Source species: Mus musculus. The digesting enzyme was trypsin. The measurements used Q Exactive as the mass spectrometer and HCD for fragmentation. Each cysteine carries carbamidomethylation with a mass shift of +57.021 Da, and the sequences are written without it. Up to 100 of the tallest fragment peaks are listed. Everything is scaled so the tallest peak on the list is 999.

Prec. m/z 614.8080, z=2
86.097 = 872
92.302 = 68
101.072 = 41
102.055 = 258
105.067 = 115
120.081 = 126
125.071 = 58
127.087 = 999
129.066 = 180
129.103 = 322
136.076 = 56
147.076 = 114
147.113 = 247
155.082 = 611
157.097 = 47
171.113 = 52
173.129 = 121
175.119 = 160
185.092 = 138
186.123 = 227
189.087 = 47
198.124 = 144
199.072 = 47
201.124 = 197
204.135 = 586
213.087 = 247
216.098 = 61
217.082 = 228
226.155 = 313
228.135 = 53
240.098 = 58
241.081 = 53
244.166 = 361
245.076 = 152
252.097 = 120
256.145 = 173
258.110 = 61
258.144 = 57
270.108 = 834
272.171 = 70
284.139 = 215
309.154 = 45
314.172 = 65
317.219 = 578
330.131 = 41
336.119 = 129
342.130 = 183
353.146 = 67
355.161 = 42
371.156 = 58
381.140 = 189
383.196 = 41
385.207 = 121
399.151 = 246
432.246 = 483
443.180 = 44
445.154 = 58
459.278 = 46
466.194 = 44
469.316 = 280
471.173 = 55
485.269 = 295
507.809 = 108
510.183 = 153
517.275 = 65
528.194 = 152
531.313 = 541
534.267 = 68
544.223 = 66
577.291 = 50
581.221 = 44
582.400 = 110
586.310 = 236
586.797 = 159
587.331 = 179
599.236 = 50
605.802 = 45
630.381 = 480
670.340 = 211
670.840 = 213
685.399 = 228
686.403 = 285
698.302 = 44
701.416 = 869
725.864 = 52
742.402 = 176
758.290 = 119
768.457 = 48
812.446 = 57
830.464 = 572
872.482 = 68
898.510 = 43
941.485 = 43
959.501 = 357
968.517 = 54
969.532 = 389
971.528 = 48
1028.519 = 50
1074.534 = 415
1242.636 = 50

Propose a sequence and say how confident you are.
GPDEEAVVDLGK [0.99]

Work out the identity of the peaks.
- a(2), 127.087
- imm(L/I), 86.097
- y(7), 701.416
- b(3), 270.108
- b(2), 155.082
- y(2), 204.135
- y(3), 317.219
- y(8), 830.464
- y(5), 531.313
- y(4), 432.246
- y(6), 630.381
- y(10), 1074.534
- y(9), 959.501
- y(1)-18, 129.103
- imm(E), 102.055
- y(1), 147.113
- int. PD, 213.087
- b(4), 399.151
- int. DE-28, 217.082
- y(2)-18, 186.123
- b(4)-18, 381.140
- int. PDE, 342.130
- b(5)-18, 510.183
- int. DE, 245.076
- b(5), 528.194
- int. PD-28, 185.092
- int. AVVD, 385.207
- b(3)-18, 252.097
- int. VVD, 314.172
- int. DEEA, 445.154
- a(4), 371.156
- y(8)-18, 812.446
- int. PDEE, 471.173
- int. AV, 171.113
- y(11)-18^2+, 577.291
- b(6), 599.236
- precursor-18^2+, 605.802
- b(7), 698.302
- b(6)-18, 581.221
- y(9)-18, 941.485
- int. EEA, 330.131

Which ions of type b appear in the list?
b2, b3, b4, b5, b6 and b7.